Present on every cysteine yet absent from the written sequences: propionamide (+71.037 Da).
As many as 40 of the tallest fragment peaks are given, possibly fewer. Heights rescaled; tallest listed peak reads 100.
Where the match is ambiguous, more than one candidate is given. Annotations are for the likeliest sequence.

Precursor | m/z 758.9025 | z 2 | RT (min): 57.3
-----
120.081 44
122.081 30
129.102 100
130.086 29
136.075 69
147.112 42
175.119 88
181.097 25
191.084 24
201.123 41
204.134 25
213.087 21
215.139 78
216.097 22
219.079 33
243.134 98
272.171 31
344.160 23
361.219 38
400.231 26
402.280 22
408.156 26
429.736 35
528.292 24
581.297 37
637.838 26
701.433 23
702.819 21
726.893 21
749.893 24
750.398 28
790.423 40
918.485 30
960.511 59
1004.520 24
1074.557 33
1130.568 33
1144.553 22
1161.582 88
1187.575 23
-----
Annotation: y(1) at 175.12 | internal IS at 201.12 | a(2) at 215.14 | b(2) at 243.13 | y(3) at 402.28 | y(11)++ at 581.30 | y(12)++ at 637.84 | y(6) at 701.43 | parent-H2O++ at 749.89 | parent-H2O++ M+1 at 750.40 | y(9) at 960.51 | y(10) at 1074.56 | y(11)-NH3 at 1144.55 | y(11) at 1161.58
ID: ELISNGSDALDKVR (99%)
Formula: C63H109N19O24 | Monoisotopic mass: 1515.7893 Da | Intensity explained: 44% | Backbone bonds with an ion: 7 of 13 | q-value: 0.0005

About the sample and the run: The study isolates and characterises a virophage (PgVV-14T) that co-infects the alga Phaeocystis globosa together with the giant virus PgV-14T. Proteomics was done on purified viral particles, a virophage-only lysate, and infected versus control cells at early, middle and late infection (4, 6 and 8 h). Conditions of this sample: method: Q Exactive HF. The peptides come from proteins digested with trypsin. How were the ions fragmented? By HCD.